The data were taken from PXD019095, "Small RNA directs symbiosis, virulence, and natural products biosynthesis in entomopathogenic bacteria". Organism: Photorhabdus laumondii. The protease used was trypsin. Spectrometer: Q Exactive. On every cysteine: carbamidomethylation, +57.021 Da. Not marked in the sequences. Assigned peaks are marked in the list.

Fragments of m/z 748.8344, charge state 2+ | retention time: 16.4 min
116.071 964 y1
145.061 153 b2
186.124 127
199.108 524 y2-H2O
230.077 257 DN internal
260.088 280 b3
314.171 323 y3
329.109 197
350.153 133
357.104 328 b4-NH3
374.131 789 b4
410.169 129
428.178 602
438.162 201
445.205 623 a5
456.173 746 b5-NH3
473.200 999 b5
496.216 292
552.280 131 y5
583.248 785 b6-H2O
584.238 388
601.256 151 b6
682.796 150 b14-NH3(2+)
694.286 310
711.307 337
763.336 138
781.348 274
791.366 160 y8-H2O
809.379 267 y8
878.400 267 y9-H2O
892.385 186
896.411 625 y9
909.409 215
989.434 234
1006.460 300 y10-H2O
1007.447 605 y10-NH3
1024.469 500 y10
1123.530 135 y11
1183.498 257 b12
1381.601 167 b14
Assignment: SGDNVQSGAEHTPTP (99%)
Mods: none | Monoisotopic mass: 1495.6539 Da | Precursor error: +0.2 ppm | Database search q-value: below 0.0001 | Protein match: Outer membrane lipid asymmetry maintenance protein MlaD (mlaD, A0A6L9JHX6) | Position in protein: 154-168 | Measured neutral mass: 1495.654 Da